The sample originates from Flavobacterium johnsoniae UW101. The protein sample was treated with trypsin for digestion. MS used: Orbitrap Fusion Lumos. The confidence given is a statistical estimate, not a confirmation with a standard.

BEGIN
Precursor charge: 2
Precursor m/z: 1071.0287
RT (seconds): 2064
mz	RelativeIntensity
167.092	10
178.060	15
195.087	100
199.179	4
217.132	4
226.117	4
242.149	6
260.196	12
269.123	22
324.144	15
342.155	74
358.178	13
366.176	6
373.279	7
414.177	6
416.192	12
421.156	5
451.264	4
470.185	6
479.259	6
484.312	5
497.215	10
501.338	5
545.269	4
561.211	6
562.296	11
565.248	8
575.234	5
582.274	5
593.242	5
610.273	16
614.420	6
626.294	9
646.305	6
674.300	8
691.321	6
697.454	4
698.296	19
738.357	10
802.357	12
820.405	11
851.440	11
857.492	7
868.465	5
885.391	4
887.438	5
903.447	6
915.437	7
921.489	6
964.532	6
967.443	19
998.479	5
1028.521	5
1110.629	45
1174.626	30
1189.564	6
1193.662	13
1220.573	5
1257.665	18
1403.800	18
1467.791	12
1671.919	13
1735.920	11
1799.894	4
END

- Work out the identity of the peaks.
  260.196 = y2, 373.279 = y3, 501.338 = y4, 614.420 = y5, 921.489 = y7, 1174.626 = y10, 195.087 = b2, 342.155 = b3, 610.273 = b6, 820.405 = b8, 967.443 = b9, 1220.573 = b12, 484.312 = y4-NH3, 697.454 = y6-CH4SO, 857.492 = y7-CH4SO, 1110.629 = y10-CH4SO, 1257.665 = y11-CH4SO, 1467.791 = y13-CH4SO, 1735.920 = y16-CH4SO, 324.144 = b3-H2O, 593.242 = b6-NH3, 903.447 = b9-CH4SO, 167.092 = a2, 582.274 = a6, 242.149 = int(IQ), 269.123 = int(PGN), 358.178 = int(PIM[Oxidation]), 366.176 = int(PGNP), 414.177 = int(PGVC[Carbamidomethyl]), 416.192 = int(FPGN), 421.156 = int(C[Carbamidomethyl]M[Oxidation]I), 479.259 = int(PGNPI), 561.211 = int(PGVC[Carbamidomethyl]M[Oxidation]), 626.294 = int(PGNPIM[Oxidation]), 674.300 = int(PGVC[Carbamidomethyl]M[Oxidation]I)

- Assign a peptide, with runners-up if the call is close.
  {"GHFPGNPIM[Oxidation]PGVC[Carbamidomethyl]M[Oxidation]IQIIK": 0.99}

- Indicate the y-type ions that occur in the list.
  y2, y3, y4, y5, y7 and y10.